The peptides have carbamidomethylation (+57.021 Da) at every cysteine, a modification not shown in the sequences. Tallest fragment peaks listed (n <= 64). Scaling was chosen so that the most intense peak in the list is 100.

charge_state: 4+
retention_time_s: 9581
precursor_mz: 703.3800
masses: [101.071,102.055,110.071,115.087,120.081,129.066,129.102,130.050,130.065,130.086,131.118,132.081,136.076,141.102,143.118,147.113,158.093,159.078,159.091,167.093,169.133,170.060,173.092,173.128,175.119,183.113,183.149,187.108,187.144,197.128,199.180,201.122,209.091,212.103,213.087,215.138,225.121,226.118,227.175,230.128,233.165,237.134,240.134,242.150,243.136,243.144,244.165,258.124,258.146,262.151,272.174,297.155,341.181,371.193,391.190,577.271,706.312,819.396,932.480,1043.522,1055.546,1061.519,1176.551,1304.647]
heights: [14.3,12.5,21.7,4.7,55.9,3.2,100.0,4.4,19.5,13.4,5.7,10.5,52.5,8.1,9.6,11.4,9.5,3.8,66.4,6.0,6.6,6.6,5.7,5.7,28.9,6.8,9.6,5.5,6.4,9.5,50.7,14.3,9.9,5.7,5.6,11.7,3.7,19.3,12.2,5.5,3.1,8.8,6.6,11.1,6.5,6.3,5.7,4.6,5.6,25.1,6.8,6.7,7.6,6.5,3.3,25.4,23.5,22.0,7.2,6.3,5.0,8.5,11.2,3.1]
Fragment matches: y1 175.119; y2 262.151; y3 391.190; y4 577.271; y5 706.312; y6 819.396; y7 932.480; y8 1061.519; y9 1176.551; y10 1304.647; b2 227.175; y1-NH3 158.093; y8-H2O 1043.522; a2 199.180; internal KPD 341.181; immonium Q 101.071; immonium E 102.055; immonium W 159.091
Ranking: {"LLWANKPDKLQQAKDEILEWESR": "99%"}
Modifications: none
Molecular formula: C127H200N34O38
Monoisotopic mass: 2809.4763 Da
Error: +5.2 ppm
Explained intensity: 38%
Bonds covered: 11 of 22
Protein: Sorting nexin-1 (SNX1, Q13596)
Species: Homo sapiens
Precursor neutral mass: 2809.491 Da

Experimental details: This sample is of Homo sapiens origin. Sample conditions: strain: HUVEC (primary human umbilical vein endothelial cells); material: endothelial cells; extract: cytoplasmic protein fraction; treatment: untreated control; method: Q Exactive, data-dependent acquisition, label-free. The digesting enzyme was trypsin. For these spectra the fragmentation method was HCD.